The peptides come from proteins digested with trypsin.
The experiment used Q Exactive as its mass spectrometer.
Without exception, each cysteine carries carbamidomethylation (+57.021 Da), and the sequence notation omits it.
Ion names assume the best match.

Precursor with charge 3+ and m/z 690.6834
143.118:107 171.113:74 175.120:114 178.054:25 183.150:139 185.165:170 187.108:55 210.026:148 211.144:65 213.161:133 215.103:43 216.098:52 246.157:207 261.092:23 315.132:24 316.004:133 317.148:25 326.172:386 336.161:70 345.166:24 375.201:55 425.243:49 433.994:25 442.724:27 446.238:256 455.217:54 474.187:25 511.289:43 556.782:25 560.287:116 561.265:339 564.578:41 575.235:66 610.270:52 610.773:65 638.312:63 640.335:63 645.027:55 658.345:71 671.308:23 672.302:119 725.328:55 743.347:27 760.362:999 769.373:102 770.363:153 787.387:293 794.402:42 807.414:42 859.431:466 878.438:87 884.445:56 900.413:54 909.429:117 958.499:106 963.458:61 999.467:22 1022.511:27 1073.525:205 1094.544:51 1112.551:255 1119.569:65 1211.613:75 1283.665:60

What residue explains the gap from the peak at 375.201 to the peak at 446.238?
The two peaks differ by 71.037; this matches alanine (A), residue mass 71.037.

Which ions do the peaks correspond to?
- internal-VA-CO, 143.118
- internal-VA, 171.113
- y1, 175.120
- internal-PI-CO, 183.150
- a2, 185.165
- internal-DV-CO, 187.108
- internal-PI, 211.144
- b2, 213.161
- internal-DV, 215.103
- internal-TN, 216.098
- y2, 246.157
- internal-AQD, 315.132
- internal-TNT, 317.148
- internal-PID, 326.172
- y6-H2O(2+), 336.161
- y6(2+), 345.166
- y3, 375.201
- internal-PIDV, 425.243
- y4, 446.238
- internal-EPID, 455.217
- internal-NTEE, 474.187
- b5-H2O, 511.289
- y5, 561.265
- b6-H2O, 640.335
- b6, 658.345
- y6-H2O, 671.308
- y6-NH3, 672.302
- y7, 760.362
- b7-H2O, 769.373
- b7-NH3, 770.363
- b7, 787.387
- y8, 859.431
- b8, 884.445
- y9, 958.499
- y10, 1073.525
- b10-H2O, 1094.544
- b10, 1112.551
- b11, 1211.613
- y12, 1283.665

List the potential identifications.
LVTNTEEPIDVVAQDAEAR, 0.99

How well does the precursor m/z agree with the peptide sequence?
Calc. m/z 690.6832, error +0.3 ppm.